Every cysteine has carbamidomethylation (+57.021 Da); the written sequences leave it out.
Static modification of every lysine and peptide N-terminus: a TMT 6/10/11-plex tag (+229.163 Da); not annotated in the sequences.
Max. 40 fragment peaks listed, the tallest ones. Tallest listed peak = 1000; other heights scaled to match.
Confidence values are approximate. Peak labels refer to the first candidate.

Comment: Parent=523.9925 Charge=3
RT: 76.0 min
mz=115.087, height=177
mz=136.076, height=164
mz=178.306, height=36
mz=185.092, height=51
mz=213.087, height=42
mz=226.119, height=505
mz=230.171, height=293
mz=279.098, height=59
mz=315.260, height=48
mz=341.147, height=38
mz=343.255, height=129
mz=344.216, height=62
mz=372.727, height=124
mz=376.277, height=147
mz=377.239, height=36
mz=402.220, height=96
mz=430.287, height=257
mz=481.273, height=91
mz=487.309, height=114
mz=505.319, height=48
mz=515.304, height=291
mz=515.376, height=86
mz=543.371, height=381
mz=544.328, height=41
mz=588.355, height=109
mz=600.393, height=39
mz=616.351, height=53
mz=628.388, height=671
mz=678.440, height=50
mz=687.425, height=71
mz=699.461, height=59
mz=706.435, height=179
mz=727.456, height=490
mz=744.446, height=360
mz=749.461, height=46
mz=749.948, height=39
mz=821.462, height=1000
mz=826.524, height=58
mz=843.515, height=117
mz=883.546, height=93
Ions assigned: int T(-h2o)E-CO at 185.09, int T(-h2o)E at 213.09, whole tag at 230.17, y(4)++ at 344.22, y(5)++ at 372.73, y(1) at 376.28, b(2) at 402.22, a(3) at 487.31, y(2) at 505.32, b(3) at 515.30, y(3) at 588.36, a(4) at 600.39, b(4) at 628.39, y(4) at 687.43, a(5) at 699.46, b(5) at 727.46, y(5) at 744.45, b(6) at 826.52, y(6) at 843.52, b(7) at 883.55
Sequence: GDILVVGVT(-h2o)EK (strong, 90%)
Modified residues: dehydration on T9; Formula: C66[13C]8H126N14[15N]2O20; Calculated mass: 1568.9543 Da; Precursor error: +0.8 ppm; Share of listed intensity explained: 49%

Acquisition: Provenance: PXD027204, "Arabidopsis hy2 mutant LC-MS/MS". Sample source (organism): Arabidopsis thaliana. Recorded for this sample: strain: Col-4; material: seedlings; genotype: wild type; medium: half-strength Murashige and Skoog, 1% sucrose, agar; fraction: 5. Cleaved with trypsin. The instrument in this experiment was Orbitrap Fusion Lumos; ions were fragmented by HCD.